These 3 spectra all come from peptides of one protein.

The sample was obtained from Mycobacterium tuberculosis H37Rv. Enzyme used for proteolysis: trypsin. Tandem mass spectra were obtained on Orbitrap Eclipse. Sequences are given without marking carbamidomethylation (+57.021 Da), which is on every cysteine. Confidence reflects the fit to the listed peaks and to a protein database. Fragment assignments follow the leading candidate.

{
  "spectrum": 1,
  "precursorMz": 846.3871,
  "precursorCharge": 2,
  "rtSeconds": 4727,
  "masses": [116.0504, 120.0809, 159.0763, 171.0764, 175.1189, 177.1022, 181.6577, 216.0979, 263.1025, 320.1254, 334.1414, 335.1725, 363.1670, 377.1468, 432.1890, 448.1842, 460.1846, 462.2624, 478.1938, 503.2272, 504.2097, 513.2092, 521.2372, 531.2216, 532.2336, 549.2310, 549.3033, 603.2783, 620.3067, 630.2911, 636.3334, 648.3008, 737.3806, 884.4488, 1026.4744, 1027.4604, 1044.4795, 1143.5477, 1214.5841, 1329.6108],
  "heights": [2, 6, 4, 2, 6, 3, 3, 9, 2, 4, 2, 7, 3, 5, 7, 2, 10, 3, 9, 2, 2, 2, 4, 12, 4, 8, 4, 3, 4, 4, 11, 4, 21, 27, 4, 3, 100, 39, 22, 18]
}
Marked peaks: 175.1189 is y1, 549.3033 is y5, 636.3334 is y6, 737.3806 is y7, 884.4488 is y8, 1044.4795 is y9, 1143.5477 is y10, 1214.5841 is y11, 1329.6108 is y12, 159.0763 is b2, 216.0979 is b3, 363.1670 is b4, 478.1938 is b5, 549.2310 is b6, 648.3008 is b7, 1026.4744 is y9-18, 1027.4604 is y9-17, 460.1846 is b5-18, 531.2216 is b6-18, 630.2911 is b7-18, 335.1725 is a4, 521.2372 is a6, 620.3067 is a7, 263.1025 is FD internal, 320.1254 is GFD internal, 334.1414 is FDA internal, 377.1468 is GGFD internal, 120.0809 is imm(F)
Sequence: TGGFDAVCFTSSSTVR - 0.99

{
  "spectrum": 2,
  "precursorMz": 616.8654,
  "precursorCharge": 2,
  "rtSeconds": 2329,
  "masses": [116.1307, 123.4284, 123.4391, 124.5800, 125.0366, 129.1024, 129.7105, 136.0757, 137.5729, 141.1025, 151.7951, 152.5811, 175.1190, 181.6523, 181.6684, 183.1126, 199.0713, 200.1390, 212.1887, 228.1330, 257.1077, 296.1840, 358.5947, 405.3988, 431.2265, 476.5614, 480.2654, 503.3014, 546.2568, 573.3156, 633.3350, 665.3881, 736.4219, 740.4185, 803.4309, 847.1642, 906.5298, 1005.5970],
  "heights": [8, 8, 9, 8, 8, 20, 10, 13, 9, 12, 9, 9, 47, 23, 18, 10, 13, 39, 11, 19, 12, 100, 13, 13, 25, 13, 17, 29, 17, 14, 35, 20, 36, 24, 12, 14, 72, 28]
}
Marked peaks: 175.1190 is y1, 480.2654 is y4, 665.3881 is y6, 736.4219 is y7, 906.5298 is y9, 1005.5970 is y10, 503.3014 is y10^2, 228.1330 is b2, 200.1390 is a2
Sequence: NLVGIAGKPHAR - 0.99

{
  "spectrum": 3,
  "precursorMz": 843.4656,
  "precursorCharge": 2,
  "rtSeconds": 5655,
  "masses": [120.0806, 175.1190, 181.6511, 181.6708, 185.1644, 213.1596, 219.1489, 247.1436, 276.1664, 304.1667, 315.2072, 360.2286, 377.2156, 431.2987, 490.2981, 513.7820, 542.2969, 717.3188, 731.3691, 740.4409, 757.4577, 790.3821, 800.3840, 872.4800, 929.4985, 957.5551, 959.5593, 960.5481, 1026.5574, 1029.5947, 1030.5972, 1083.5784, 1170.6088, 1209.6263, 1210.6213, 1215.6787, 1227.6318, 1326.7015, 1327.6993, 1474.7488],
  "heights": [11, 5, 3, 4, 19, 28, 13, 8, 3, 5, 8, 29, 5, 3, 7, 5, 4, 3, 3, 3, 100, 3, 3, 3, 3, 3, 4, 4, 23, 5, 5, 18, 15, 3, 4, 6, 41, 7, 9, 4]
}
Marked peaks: 175.1190 is y1, 276.1664 is y2, 377.2156 is y3, 490.2981 is y4, 757.4577 is y7, 872.4800 is y8, 929.4985 is y9, 1026.5574 is y10, 513.7820 is y10^2, 1083.5784 is y11, 542.2969 is y11^2, 1170.6088 is y12, 1227.6318 is y13, 1326.7015 is y14, 213.1596 is b2, 360.2286 is b3, 1209.6263 is y13-18, 185.1644 is a2, 219.1489 is VF-28 internal, 247.1436 is VF internal, 304.1667 is FVG internal, 120.0806 is imm(F), 1210.6213 is y13-18 M+1, 1327.6993 is y14 M+1
Sequence: IVFVGSGPGDPGLLTTR - 0.99

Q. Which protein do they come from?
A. Probable uroporphyrin-III C-methyltransferase HemD (Uroporphyrinogen III methylase) (Urogen III methylase) (SUMT) (Urogen III methylase) (UROM) (hemD, Q6MX34).

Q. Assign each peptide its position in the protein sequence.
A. IVFVGSGPGDPGLLTTR (12-28), TGGFDAVCFTSSSTVR (478-493), NLVGIAGKPHAR (494-505).

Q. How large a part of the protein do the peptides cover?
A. The protein has 565 residues and they cover 45 of them (8%).